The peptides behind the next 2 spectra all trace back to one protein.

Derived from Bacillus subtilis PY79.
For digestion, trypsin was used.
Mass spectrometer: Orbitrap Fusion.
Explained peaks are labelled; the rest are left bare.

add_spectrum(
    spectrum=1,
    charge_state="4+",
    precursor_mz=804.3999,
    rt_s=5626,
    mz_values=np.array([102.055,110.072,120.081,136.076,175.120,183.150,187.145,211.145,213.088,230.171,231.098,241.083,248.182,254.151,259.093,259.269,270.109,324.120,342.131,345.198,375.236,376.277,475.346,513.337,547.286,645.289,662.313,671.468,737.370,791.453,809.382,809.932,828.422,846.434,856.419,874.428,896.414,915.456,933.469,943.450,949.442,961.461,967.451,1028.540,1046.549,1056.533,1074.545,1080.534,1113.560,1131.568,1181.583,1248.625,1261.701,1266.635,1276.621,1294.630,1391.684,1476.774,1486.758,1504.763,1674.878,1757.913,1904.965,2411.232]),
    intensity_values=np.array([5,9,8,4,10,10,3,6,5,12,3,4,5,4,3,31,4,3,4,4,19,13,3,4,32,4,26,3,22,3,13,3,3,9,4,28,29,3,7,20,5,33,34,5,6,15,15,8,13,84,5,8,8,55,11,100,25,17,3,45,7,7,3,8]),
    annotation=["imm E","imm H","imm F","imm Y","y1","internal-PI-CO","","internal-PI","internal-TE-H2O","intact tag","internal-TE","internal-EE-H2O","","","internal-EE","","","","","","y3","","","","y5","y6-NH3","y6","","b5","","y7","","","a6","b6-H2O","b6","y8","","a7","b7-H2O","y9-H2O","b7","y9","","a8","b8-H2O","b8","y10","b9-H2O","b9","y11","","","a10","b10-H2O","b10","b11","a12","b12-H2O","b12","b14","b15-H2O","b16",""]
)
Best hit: (tmt)-ATYGN(deam)HSLGYPILGTEETLASFN(deam)GDSLR (very likely, 95%)

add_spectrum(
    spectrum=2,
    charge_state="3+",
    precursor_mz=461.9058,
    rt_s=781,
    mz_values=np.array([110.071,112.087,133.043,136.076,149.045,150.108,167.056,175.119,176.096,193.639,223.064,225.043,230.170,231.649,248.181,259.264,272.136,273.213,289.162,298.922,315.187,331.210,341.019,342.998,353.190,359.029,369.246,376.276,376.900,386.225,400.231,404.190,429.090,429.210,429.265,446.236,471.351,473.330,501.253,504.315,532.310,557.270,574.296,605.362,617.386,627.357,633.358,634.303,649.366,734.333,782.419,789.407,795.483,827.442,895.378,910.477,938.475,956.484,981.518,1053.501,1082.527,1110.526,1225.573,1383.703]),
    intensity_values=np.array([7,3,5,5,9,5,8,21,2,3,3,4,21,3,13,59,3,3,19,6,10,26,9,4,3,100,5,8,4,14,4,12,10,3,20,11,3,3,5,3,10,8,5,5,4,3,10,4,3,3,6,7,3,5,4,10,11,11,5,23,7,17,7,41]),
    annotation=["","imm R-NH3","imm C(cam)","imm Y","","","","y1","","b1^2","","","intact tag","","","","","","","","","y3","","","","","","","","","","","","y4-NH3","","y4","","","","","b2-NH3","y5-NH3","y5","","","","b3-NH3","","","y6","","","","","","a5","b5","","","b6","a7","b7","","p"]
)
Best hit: (tmt)-RYTC(cam)QN(deam)GVR (near certain, 99%)

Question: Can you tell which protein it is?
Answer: Uncharacterized zinc protease YmxG (ymxG, Q04805).

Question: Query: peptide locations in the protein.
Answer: RYTCQNGVR (4-12), ATYGNHSLGYPILGTEETLASFNGDSLR (145-172).

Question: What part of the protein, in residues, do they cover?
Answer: In residues: 37 of 409, or 9%.